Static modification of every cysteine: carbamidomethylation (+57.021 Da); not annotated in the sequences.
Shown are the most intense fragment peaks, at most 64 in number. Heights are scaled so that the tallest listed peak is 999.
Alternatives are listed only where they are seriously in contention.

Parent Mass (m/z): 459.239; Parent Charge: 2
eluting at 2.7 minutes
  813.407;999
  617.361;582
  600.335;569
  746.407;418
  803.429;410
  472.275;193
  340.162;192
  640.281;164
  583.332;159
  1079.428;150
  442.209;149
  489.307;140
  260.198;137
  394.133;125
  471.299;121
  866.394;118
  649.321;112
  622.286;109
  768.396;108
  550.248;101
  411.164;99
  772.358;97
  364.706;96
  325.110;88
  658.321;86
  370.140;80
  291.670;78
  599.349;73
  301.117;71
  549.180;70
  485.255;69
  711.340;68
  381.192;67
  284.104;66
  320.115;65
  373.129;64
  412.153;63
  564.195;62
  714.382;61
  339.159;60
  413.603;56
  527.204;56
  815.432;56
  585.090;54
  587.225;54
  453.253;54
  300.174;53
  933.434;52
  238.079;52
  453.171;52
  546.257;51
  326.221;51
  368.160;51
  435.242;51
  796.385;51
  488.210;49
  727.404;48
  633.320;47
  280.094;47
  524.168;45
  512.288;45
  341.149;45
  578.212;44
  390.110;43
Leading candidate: NGEQQTIK (confident, 99%)
Mods: none
Elemental formula: C37H64N12O15
Monoisotopic mass: 916.4614 Da
Bond coverage: 5 of 7
From protein: Zinc metalloprotease (SAMN05444388_101779, A0A1M5HB67)
Protein positions: 190-197
Observed mass: 916.463 Da
What each peak is:
| m/z | ion |
|---|---|
| 617.36 | y5 |
| 600.34 | y5-NH3 |
| 746.41 | y6 |
| 803.43 | y7 |
| 472.28 | y4-NH3 |
| 640.28 | b6-H2O |
| 489.31 | y4 |
| 260.20 | y2 |
| 471.30 | y4-H2O |
| 411.16 | b4-H2O |
| 364.71 | y6-H2O²⁺ |
| 599.35 | y5-H2O |
| 301.12 | b3 |
| 412.15 | b4-NH3 |

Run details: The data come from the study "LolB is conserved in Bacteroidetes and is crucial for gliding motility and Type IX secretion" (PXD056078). Sampled organism(s): Flavobacterium johnsoniae. The proteins underwent trypsin digestion. Data were collected on timsTOF Pro.